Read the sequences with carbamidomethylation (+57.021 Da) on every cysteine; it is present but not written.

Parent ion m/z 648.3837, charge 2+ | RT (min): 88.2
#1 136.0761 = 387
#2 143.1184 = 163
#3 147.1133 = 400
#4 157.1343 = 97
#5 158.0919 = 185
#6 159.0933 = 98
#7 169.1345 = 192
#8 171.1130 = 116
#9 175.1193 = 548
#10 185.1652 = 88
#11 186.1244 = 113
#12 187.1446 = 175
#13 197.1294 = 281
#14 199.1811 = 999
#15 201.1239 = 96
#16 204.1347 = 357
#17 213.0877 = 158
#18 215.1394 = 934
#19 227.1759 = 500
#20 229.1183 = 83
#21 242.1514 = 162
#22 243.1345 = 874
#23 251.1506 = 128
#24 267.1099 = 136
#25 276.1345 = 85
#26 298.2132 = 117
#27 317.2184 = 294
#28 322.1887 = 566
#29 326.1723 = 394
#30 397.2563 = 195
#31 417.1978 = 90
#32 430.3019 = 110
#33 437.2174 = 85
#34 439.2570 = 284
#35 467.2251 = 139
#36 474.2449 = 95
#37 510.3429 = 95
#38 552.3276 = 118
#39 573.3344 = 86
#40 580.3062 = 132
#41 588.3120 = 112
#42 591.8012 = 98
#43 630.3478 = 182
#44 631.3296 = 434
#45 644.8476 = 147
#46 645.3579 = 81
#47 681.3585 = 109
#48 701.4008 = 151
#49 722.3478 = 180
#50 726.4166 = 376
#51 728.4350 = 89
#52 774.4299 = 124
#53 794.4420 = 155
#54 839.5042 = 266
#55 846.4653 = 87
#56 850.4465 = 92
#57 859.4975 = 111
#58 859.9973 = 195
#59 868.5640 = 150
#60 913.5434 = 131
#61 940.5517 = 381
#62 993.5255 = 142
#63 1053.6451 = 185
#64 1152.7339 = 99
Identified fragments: 215.14 = a2; 243.13 = b2; 147.11 = y1; 940.55 = y8; 726.42 = y6; 439.26 = b4-18; 839.50 = y7; 397.26 = y3; 1053.65 = y9; 467.23 = int SELH; 510.34 = y4
Match: LEITISELHIK
How sure: 0.99
Modified residues: none
Explained intensity: 29%
Cleavages seen: 7 of 10
Protein match: Paramyosin (100174848, B3VTP0)
Species: Bombyx mori
Likely interfering peptide: LLAVEHEGVKPDILILGK/3 at m/z 648.72, with 204.13 = y2; 227.18 = b2; 298.21 = b3; 317.22 = y3; 430.30 = y4; 1152.73 = y11

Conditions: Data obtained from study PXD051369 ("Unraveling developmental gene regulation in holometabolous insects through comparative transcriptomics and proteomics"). The sample material stems from Bombyx mori. Experimental condition: material: whole animal; time: pupa, day 3 post-pupation; stage: pupa. The proteins underwent trypsin digestion. The mass spectrometer used was Orbitrap Exploris 480, with HCD as the fragmentation method.